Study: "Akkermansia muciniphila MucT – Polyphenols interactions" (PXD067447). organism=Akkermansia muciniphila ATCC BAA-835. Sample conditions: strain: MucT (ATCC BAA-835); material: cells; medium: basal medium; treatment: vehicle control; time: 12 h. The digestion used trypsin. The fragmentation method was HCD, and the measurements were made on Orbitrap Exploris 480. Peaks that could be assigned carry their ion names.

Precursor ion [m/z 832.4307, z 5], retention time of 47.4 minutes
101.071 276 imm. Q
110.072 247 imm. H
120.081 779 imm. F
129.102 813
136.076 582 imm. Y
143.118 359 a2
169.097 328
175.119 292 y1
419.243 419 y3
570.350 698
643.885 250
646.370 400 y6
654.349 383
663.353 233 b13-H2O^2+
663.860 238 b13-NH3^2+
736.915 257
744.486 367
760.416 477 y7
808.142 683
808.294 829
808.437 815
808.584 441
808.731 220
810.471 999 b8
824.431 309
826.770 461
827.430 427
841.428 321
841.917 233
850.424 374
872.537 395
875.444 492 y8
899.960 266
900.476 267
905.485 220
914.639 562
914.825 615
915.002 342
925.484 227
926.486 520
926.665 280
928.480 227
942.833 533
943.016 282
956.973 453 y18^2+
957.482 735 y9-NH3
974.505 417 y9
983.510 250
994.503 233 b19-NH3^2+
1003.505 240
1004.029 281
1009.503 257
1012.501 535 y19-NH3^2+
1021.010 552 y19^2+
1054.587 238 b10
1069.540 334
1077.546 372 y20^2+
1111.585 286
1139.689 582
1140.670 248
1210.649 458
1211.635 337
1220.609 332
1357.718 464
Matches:
#1 LGTAKPELPFSTTVNYDGLLQDVQAGHTMVVDNGGILMR 0.90
PTMs: none
Molecular formula: C182H293N49O58S2
Monoisotopic mass: 4157.0926 Da
Precursor mass error: +5.9 ppm
Cleavages seen: 11 of 38
Neutral mass: 4157.117 Da